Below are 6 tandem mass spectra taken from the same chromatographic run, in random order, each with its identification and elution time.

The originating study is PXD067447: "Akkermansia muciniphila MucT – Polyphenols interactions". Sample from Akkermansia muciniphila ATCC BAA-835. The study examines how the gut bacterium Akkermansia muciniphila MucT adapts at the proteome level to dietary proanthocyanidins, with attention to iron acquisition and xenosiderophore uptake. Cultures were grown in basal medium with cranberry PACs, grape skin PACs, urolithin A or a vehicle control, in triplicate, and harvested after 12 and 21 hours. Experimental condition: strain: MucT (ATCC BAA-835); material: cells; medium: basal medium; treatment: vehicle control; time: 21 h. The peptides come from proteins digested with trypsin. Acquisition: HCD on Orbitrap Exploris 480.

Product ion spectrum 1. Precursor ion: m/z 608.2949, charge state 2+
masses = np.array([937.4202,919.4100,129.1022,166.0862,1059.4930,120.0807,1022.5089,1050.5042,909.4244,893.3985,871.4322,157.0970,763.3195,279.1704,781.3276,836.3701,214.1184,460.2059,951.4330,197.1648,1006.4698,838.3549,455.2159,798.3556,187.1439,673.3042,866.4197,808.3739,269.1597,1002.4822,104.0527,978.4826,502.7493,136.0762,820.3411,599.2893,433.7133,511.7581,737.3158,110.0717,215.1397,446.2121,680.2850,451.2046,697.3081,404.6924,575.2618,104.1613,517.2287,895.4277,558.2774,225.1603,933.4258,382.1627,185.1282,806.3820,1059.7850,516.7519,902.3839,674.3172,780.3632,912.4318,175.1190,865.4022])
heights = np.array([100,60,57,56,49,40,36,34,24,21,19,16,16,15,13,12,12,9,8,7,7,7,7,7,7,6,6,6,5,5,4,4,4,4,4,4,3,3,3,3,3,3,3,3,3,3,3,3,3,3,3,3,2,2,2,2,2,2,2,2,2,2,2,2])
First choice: GVGMGRDYTIF, probability 99%
Marked peaks:
| m/z | ion |
|---|---|
| 937.4202 | b9+ |
| 919.4100 | b9-H2O+ |
| 129.1022 | a2+ |
| 166.0862 | y1+ |
| 1059.4930 | y9+ |
| 120.0807 | imm. F |
| 1022.5089 | a10+ |
| 1050.5042 | b10+ |
| 909.4244 | a9+ |
| 871.4322 | y7+ |
| 157.0970 | b2+ |
| 279.1704 | y2+ |
| 836.3701 | b8+ |
| 214.1184 | b3+ |
| 460.2059 | b9-H2O++ |
| 187.1439 | internal-TI-CO |
| 673.3042 | b7+ |
| 808.3739 | a8+ |
| 104.0527 | imm. M |
| 136.0762 | imm. Y |
| 599.2893 | prec-H2O++ |
| 215.1397 | internal-TI |
| 558.2774 | b6+ |
| 516.7519 | b10-H2O++ |
Elution time: 33.0 minutes

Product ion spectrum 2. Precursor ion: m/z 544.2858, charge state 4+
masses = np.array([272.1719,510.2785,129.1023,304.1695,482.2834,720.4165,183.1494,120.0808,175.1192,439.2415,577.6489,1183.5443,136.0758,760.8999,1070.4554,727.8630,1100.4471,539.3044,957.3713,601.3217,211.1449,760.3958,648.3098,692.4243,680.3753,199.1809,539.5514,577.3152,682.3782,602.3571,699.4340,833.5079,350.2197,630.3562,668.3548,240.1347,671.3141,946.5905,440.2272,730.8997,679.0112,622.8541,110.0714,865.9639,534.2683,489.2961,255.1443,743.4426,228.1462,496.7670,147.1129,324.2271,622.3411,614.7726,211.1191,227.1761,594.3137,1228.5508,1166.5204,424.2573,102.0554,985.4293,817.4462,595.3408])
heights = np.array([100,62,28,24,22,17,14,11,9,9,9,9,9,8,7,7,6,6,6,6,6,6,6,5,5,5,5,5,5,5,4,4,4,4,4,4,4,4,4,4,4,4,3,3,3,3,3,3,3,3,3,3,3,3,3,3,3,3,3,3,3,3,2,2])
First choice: ARPGGAPILLKDC[+71.0371]YNFDPR, probability 90%
Marked peaks:
| m/z | ion |
|---|---|
| 272.1719 | y2+ |
| 510.2785 | b6+ |
| 304.1695 | b7++ |
| 482.2834 | a6+ |
| 720.4165 | b8+ |
| 183.1494 | internal-PI-CO |
| 120.0808 | imm. F |
| 175.1192 | y1+ |
| 439.2415 | b5+ |
| 136.0758 | imm. Y |
| 727.8630 | y11++ |
| 1100.4471 | y8+ |
| 211.1449 | internal-PI |
| 648.3098 | y5+ |
| 692.4243 | a8+ |
| 199.1809 | internal-IL-CO |
| 682.3782 | b13++ |
| 833.5079 | b9+ |
| 671.3141 | y10++ |
| 946.5905 | b10+ |
| 534.2683 | y4+ |
| 255.1443 | y2-NH3+ |
| 228.1462 | b2+ |
| 324.2271 | internal-PIL |
| 614.7726 | y9++ |
| 211.1191 | b2-NH3+ |
| 227.1761 | internal-IL |
| 1228.5508 | y9+ |
| 985.4293 | y7+ |
Elution time: 28.0 minutes

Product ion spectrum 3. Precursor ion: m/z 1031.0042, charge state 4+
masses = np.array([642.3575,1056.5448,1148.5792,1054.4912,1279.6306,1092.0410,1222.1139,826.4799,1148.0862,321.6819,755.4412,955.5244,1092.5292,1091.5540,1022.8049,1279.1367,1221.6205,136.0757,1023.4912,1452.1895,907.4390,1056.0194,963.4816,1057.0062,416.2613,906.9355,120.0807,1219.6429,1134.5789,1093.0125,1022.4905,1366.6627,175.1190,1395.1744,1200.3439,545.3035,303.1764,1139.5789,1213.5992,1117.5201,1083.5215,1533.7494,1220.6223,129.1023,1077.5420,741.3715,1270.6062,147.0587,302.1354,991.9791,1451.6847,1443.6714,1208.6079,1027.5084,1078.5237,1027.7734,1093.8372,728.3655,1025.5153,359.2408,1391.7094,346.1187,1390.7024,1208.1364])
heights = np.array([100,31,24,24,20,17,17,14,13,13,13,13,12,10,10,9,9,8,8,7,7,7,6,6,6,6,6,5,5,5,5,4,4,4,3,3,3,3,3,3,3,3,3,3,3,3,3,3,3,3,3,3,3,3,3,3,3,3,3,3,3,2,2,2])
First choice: QRVENNPTDPQTRFELGQALFDC[+71.0371]GNYTEAIPELQR, probability 85%
Marked peaks:
| m/z | ion |
|---|---|
| 642.3575 | y5+ |
| 1148.5792 | b20++ 13C |
| 1054.4912 | b9+ |
| 1279.6306 | y33+++ |
| 1222.1139 | b21++ 13C |
| 826.4799 | y7+ |
| 1148.0862 | b20++ |
| 321.6819 | y5++ |
| 755.4412 | y6+ |
| 955.5244 | y8+ |
| 1091.5540 | b19++ |
| 1279.1367 | b22++ |
| 1221.6205 | b21++ |
| 136.0757 | imm. Y |
| 1452.1895 | b25++ 13C |
| 907.4390 | b15++ 13C |
| 1056.0194 | b18++ |
| 963.4816 | b16++ |
| 416.2613 | y3+ |
| 906.9355 | b15++ |
| 120.0807 | imm. F |
| 1219.6429 | y10+ |
| 1022.4905 | b26+++ |
| 175.1190 | y1+ |
| 545.3035 | y4+ |
| 303.1764 | y2+ |
| 1139.5789 | b20-NH3++ |
| 741.3715 | b6+ |
| 1270.6062 | b22-NH3++ |
| 302.1354 | internal-TEA |
| 991.9791 | b17++ |
| 1451.6847 | b25++ |
| 1391.7094 | y12+ 13C |
| 346.1187 | internal-C[+71.0371]GN |
| 1390.7024 | y12+ |
Elution time: 39.6 minutes

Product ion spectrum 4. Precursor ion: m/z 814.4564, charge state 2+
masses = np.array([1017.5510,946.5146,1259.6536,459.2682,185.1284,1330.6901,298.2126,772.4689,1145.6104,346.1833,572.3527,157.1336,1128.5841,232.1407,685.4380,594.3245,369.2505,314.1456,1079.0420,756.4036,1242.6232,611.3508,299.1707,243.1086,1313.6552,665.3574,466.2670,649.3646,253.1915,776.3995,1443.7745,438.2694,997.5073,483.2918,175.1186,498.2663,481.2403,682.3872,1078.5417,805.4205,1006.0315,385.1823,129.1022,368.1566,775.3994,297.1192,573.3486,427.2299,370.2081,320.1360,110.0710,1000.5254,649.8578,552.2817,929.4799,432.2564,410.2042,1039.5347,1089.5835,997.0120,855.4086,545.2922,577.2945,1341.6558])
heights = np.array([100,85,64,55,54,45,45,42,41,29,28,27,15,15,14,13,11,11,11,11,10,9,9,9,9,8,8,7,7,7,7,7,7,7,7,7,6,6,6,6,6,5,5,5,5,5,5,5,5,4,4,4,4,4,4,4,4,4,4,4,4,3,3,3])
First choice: ALLANQAC[+71.0371]SLILNGR, probability 90%
Marked peaks:
| m/z | ion |
|---|---|
| 1017.5510 | y9+ |
| 946.5146 | y8+ |
| 1259.6536 | y11+ |
| 459.2682 | y4+ |
| 185.1284 | b2+ |
| 1330.6901 | y12+ |
| 298.2126 | b3+ |
| 772.4689 | y7+ |
| 1145.6104 | y10+ |
| 346.1833 | y3+ |
| 572.3527 | y5+ |
| 157.1336 | a2+ |
| 1128.5841 | y10-NH3+ |
| 232.1407 | y2+ |
| 685.4380 | y6+ |
| 594.3245 | b6-NH3+ |
| 369.2505 | b4+ |
| 314.1456 | internal-ANQ |
| 1242.6232 | y11-NH3+ |
| 611.3508 | b6+ |
| 299.1707 | internal-LAN |
| 243.1086 | internal-NQ |
| 1313.6552 | y12-NH3+ |
| 665.3574 | b7-NH3+ |
| 466.2670 | b5-NH3+ |
| 1443.7745 | y13+ |
| 483.2918 | b5+ |
| 175.1186 | y1+ |
| 682.3872 | b7+ |
| 385.1823 | internal-ANQA |
| 427.2299 | internal-LANQ |
| 1000.5254 | y9-NH3+ |
| 929.4799 | y8-NH3+ |
Elution time: 34.5 minutes

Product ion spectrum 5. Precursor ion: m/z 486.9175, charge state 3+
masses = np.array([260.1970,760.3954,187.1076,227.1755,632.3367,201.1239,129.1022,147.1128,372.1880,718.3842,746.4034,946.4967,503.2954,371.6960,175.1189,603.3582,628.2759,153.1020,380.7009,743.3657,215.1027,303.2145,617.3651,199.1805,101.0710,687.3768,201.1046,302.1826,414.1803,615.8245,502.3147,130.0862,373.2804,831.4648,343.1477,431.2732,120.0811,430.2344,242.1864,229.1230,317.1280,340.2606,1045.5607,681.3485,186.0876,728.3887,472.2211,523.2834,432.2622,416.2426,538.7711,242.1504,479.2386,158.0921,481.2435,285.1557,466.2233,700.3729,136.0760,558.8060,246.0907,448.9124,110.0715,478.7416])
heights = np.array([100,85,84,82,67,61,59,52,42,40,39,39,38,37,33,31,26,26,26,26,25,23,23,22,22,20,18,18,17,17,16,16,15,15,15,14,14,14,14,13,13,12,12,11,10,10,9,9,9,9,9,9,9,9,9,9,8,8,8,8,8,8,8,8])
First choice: PMNAVDLDTAQKR, probability 99%
Marked peaks:
| m/z | ion |
|---|---|
| 718.3842 | y6+ |
| 946.4967 | y8+ |
| 175.1189 | y1+ |
| 603.3582 | y5+ |
| 628.2759 | b6+ |
| 303.2145 | y2+ |
| 101.0710 | imm. Q |
| 201.1046 | a2+ |
| 302.1826 | y5++ |
| 414.1803 | b4+ |
| 615.8245 | y11++ |
| 502.3147 | y4+ |
| 831.4648 | y7+ |
| 343.1477 | b3+ |
| 431.2732 | y3+ |
| 317.1280 | internal-MNA |
| 1045.5607 | y9+ |
| 681.3485 | y12++ |
| 523.2834 | y9++ |
| 416.2426 | y7++ |
| 158.0921 | y1-NH3+ |
| 481.2435 | prec-NH3+++ |
| 285.1557 | internal-NAV |
| 700.3729 | y6-H2O+ |
| 558.8060 | y10++ |
Elution time: 16.7 minutes

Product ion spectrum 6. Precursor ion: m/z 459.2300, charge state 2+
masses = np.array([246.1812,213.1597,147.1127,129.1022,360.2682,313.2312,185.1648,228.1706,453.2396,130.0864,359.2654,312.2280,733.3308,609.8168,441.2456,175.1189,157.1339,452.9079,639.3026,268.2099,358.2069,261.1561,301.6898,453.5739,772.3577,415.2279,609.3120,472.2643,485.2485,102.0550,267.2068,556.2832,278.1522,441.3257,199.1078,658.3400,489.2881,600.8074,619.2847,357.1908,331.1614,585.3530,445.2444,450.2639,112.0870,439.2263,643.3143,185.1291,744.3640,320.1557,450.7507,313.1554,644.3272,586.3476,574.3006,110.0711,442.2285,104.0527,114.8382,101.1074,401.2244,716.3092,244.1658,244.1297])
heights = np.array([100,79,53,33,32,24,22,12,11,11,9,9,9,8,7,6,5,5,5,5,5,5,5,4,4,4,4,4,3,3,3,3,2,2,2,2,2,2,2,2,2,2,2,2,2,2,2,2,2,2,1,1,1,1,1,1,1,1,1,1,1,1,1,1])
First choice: ALNC[+71.0371]SGGPK, probability 90%
Marked peaks:
| m/z | ion |
|---|---|
| 147.1127 | y1+ |
| 129.1022 | y1-H2O+ |
| 130.0864 | y1-NH3+ |
| 733.3308 | y7+ |
| 157.1339 | a2+ |
| 358.2069 | y4+ |
| 619.2847 | y6+ |
| 445.2444 | y5+ |
| 185.1291 | b2+ |
| 101.1074 | imm. K |
| 716.3092 | y7-NH3+ |
| 244.1658 | y2+ |
Elution time: 8.5 minutes